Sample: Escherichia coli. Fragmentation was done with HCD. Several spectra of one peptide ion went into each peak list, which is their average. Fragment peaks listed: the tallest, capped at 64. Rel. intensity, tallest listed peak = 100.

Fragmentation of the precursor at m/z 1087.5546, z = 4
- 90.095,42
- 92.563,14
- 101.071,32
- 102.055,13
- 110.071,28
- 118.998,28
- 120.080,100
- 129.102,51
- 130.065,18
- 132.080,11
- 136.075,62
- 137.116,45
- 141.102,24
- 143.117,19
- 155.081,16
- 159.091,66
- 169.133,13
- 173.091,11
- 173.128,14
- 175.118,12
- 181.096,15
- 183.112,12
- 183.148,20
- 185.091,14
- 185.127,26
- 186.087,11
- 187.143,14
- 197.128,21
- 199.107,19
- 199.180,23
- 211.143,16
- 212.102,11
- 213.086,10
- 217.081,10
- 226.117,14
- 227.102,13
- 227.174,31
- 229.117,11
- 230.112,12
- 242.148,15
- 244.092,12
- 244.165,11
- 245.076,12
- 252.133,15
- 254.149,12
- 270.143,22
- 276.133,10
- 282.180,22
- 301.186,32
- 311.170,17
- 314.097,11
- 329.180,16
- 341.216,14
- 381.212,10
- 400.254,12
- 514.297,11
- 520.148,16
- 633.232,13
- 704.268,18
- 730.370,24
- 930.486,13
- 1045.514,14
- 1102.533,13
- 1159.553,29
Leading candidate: ILINTPASQGGIGDLYNFKLAPSLTLGCGSWGGN(+0.98)SISENVGPK 60%; else something unlisted 40%
Fragment assignments: immonium Q 101.071 | immonium E 102.055 | immonium F 120.080 | y1-18 129.102 | immonium Y 136.075 | immonium W 159.091 | a2 199.180 | b2 227.174 | y2 244.165 | int(TPA-18) 252.133 | int(VGP) 254.149 | int(TPA) 270.143 | int(LAP) 282.180 | y3 301.186 | int(INT-18) 311.170 | int(INT) 329.180 | int(LIN) 341.216 | y4 400.254 | y5 514.297 | y7 730.370 | y9 930.486 | y10 1045.514 | y11 1102.533 | y12 1159.553